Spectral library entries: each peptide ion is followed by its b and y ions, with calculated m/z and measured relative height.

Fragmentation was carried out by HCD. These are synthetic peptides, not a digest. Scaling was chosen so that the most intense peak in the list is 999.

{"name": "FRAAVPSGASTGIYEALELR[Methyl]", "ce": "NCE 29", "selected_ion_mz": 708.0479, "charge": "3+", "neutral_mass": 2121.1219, "peaks": [[189.135, 90, "y1"], [302.219, 180, "y2"], [321.690, 10, "b6^2+"], [393.716, 80, "b8^2+"], [429.235, 170, "b9^2+"], [431.261, 210, "y3"], [446.251, 40, "b4"], [454.248, 70, "y7^2+"], [472.751, 80, "b10^2+"], [523.275, 30, "b11^2+"], [544.345, 240, "y4"], [545.319, 440, "b5"], [551.786, 130, "b12^2+"], [608.328, 130, "b13^2+"], [615.382, 410, "y5"], [689.859, 40, "b14^2+"], [729.404, 50, "b7"], [744.425, 470, "y6"], [754.381, 60, "b15^2+"], [786.426, 170, "b8"], [789.412, 50, "y15^2+"], [789.899, 90, "b16^2+"], [846.441, 10, "b17^2+"], [857.463, 270, "b9"], [907.488, 999, "y7"], [944.495, 100, "b10"], [1020.572, 150, "y8"], [1045.542, 50, "b11"], [1077.594, 330, "y9"], [1102.564, 330, "b12"], [1178.642, 80, "y10"], [1215.648, 140, "b13"], [1265.674, 50, "y11"]]}

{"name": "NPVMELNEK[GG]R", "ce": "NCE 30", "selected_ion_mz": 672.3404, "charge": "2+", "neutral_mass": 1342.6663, "peaks": [[175.119, 70, "y1"], [212.103, 230, "b2"], [311.171, 460, "b3"], [417.257, 100, "y2"], [442.212, 70, "b4"], [517.258, 50, "y7^2+"], [546.299, 60, "y3"], [566.793, 20, "y8^2+"], [571.254, 80, "b5"], [615.319, 300, "y9^2+"], [660.342, 260, "y4"], [684.339, 20, "b6"], [773.426, 340, "y5"], [902.469, 529, "y6"], [1033.510, 999, "y7"], [1132.578, 220, "y8"], [1229.631, 20, "y9"]]}

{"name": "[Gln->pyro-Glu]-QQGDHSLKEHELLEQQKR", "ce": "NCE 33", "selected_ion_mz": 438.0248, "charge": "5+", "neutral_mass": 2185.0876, "peaks": [[175.119, 999, "y1"], [240.098, 679, "b2"], [303.214, 659, "y2"], [344.690, 210, "y5^2+"], [394.219, 330, "y9^3+"], [401.233, 689, "y6^2+"], [431.272, 779, "y3"], [457.775, 390, "y7^2+"], [479.932, 190, "y11^3+"], [500.248, 380, "b13^3+"], [522.296, 440, "y8^2+"], [546.637, 310, "y13^3+"], [559.331, 909, "y4"], [590.825, 549, "y9^2+"], [688.374, 939, "y5"], [719.394, 190, "y11^2+"], [801.458, 400, "y6"], [914.542, 190, "y7"]]}

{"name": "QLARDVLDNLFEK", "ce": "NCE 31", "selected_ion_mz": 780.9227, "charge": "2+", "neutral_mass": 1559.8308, "peaks": [[147.113, 779, "y1"], [242.150, 70, "b2"], [276.155, 769, "y2"], [313.187, 400, "b3"], [423.224, 869, "y3"], [456.251, 60, "b8^2+"], [469.288, 80, "b4"], [489.269, 50, "y8^2+"], [513.272, 829, "b9^2+"], [536.308, 200, "y4"], [569.814, 460, "b10^2+"], [584.315, 200, "b5"], [650.351, 739, "y5"], [683.383, 70, "b6"], [765.378, 180, "y6"], [796.468, 220, "b7"], [878.462, 20, "y7"], [911.495, 999, "b8"], [977.530, 999, "y8"], [1025.537, 649, "b9"], [1092.557, 290, "y9"], [1138.621, 749, "b10"], [1248.658, 70, "y10"], [1285.690, 609, "b11"], [1319.695, 160, "y11"], [1414.733, 460, "b12"]]}

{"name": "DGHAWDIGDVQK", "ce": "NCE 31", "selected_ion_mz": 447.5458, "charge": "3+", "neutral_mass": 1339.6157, "peaks": [[147.113, 110, "y1"], [173.056, 30, "b2"], [275.171, 150, "y2"], [284.119, 50, "b5^2+"], [310.115, 390, "b3"], [341.633, 90, "b6^2+"], [374.240, 230, "y3"], [381.152, 400, "b4"], [489.267, 110, "y4"], [546.288, 999, "y5"], [567.231, 150, "b5"], [659.372, 80, "y6"], [682.258, 899, "b6"], [774.399, 30, "y7"], [795.342, 10, "b7"]]}

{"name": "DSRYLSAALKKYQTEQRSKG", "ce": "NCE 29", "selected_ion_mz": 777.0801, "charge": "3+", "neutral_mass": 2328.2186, "peaks": [[204.134, 61, "y2"], [291.166, 61, "y3"], [359.167, 92, "b3"], [447.267, 108, "y4"], [467.241, 46, "y8^2+"], [548.773, 92, "y9^2+"], [575.326, 384, "y5"], [612.820, 661, "y10^2+"], [617.351, 645, "b11^2+"], [635.315, 77, "b5"], [676.868, 292, "y11^2+"], [698.883, 569, "b12^2+"], [704.369, 200, "y6"], [722.347, 46, "b6"], [733.410, 246, "y12^2+"], [762.912, 307, "b13^2+"], [793.384, 138, "b7"], [805.416, 615, "y7"], [813.436, 61, "b14^2+"], [847.963, 77, "y15^2+"], [864.421, 569, "b8"], [877.957, 184, "b15^2+"], [933.475, 630, "y8"], [977.505, 922, "b9"], [986.037, 77, "y17^2+"], [1096.538, 999, "y9"], [1105.600, 538, "b10"], [1107.603, 77, "y19^2+"], [1224.633, 261, "y10"]]}

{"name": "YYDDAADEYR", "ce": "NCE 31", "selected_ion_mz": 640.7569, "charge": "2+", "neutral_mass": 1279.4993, "peaks": [[175.119, 60, "y1"], [327.134, 90, "b2"], [338.182, 140, "y2"], [442.161, 50, "b3"], [467.225, 150, "y3"], [557.188, 30, "b4"], [582.252, 120, "y4"], [653.289, 230, "y5"], [724.326, 320, "y6"], [839.353, 320, "y7"], [954.380, 999, "y8"], [1117.443, 230, "y9"]]}

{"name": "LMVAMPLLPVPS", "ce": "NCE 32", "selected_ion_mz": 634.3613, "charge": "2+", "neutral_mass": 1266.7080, "peaks": [[203.103, 999, "y2"], [245.132, 90, "b2"], [344.200, 50, "b3"], [399.224, 60, "y4"], [415.237, 90, "b4"], [512.308, 30, "y5"], [546.278, 40, "b5"], [643.331, 30, "b6"], [722.445, 40, "y7"], [756.415, 50, "b7"], [869.499, 40, "b8"]]}

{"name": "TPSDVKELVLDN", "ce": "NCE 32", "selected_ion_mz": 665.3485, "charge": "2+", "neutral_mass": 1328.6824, "peaks": [[133.061, 421, "y1"], [199.108, 447, "b2"], [248.088, 421, "y2"], [361.172, 315, "y3"], [401.167, 342, "b4"], [435.732, 237, "b8^2+"], [460.240, 105, "y4"], [485.266, 263, "b9^2+"], [500.235, 447, "b5"], [599.322, 315, "b11^2+"], [614.825, 210, "y11^2+"], [757.373, 315, "b7"], [870.457, 789, "b8"], [969.525, 999, "b9"], [1082.609, 263, "b10"], [1131.589, 263, "y10"]]}

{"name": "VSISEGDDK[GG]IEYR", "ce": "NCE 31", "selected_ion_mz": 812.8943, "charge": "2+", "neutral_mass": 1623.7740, "peaks": [[175.119, 140, "y1"], [187.108, 250, "b2"], [338.182, 280, "y2"], [387.224, 90, "b4"], [467.225, 260, "y3"], [469.241, 40, "y6^2+"], [555.265, 140, "y8^2+"], [580.309, 190, "y4"], [619.786, 90, "y9^2+"], [663.302, 430, "y10^2+"], [719.844, 210, "y11^2+"], [763.360, 160, "y12^2+"], [822.447, 240, "y5"], [937.474, 300, "y6"], [1052.501, 180, "y7"], [1109.522, 999, "y8"], [1238.565, 480, "y9"], [1325.597, 979, "y10"], [1438.681, 110, "y11"], [1525.713, 40, "y12"]]}